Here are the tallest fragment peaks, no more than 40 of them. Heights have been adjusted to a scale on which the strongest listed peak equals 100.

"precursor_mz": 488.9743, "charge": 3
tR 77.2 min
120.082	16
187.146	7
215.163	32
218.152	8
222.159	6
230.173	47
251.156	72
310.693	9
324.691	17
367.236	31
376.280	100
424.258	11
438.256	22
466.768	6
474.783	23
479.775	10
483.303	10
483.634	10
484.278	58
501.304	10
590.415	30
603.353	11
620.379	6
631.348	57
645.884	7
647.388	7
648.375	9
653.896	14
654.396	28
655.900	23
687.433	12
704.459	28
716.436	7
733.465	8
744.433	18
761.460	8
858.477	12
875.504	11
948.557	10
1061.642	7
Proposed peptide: [TMT6plex]-RDFINTLK[TMT6plex] (99%)
Mods: a TMT 6/10/11-plex tag on the N-terminus and a TMT 6/10/11-plex tag on K8 | Calculated monoisotopic mass: 1463.8866 Da | Precursor mass error: +9.9 ppm | Matched intensity: 71% | Cleavages seen: 5 of 7
Labelled peaks: 120.082: imm. F; 230.173: tag ion; 251.156: b2++; 324.691: b3++; 376.280: y1; 438.256: b5++; 479.775: b6-H2O++; 483.303: parent-NH3+++; 483.634: parent-NH3+++ 13C; 484.278: b2-NH3; 501.304: b2; 590.415: y3; 620.379: a3; 631.348: b3-NH3; 648.375: b3; 687.433: y4-NH3; 704.459: y4; 733.465: a4; 744.433: b4-NH3; 761.460: b4; 858.477: b5-NH3; 875.504: b5; 1061.642: y7-H2O

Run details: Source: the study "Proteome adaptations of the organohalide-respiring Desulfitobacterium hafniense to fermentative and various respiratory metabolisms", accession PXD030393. Source species: Desulfitobacterium hafniense DCB-2. Recorded for this sample: strain: DCB-2; material: cells; extract: OFF-Gel peptide fraction; fraction: 12. The peptides result from digestion with trypsin. Acquisition details: instrument Orbitrap Fusion Lumos, fragmentation HCD.